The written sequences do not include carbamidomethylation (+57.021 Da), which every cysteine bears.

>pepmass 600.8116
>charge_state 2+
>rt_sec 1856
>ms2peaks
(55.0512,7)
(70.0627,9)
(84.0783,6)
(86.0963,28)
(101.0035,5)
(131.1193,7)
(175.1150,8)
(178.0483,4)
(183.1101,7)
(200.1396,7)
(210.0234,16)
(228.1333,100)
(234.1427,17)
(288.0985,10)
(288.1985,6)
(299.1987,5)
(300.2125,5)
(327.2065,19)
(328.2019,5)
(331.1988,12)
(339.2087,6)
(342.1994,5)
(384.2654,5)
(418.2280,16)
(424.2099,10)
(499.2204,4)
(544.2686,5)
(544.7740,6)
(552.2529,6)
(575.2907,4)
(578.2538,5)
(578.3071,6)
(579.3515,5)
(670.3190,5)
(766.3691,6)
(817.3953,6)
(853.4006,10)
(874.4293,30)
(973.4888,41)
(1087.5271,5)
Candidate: LNVGGNDISPSK 0.90
Modified residues: none | Theoretical neutral mass: 1199.6146 Da | Cleavages seen: 8 of 11 | Protein match: non-specific serine/threonine protein kinase (L484_004228, W9R6C4) | Protein positions: 225-236
Explained peaks: 228.1333 (b2), 973.4888 (y10), 874.4293 (y9), 86.0963 (L/I immonium), 327.2065 (b3), 234.1427 (y2), 418.2280 (y4), 331.1988 (y3), 853.4006 (b9-NH3), 70.0627 (P immonium), 200.1396 (a2), 766.3691 (b8-NH3), 817.3953 (y8), 544.7740 (y11++ 13C), 670.3190 (b7), 1087.5271 (y11), 544.2686 (y11++)

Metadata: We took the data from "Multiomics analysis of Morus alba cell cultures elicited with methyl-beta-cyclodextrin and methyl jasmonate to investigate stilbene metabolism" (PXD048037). The sample derives from Morus alba. Sample details: material: suspension culture cells; extract: total protein, phenol extraction, tryptic digest. Proteolysis was carried out with trypsin. The mass spectrometer used was 6550 iFunnel Q-TOF LC/MS, with CID as the fragmentation method.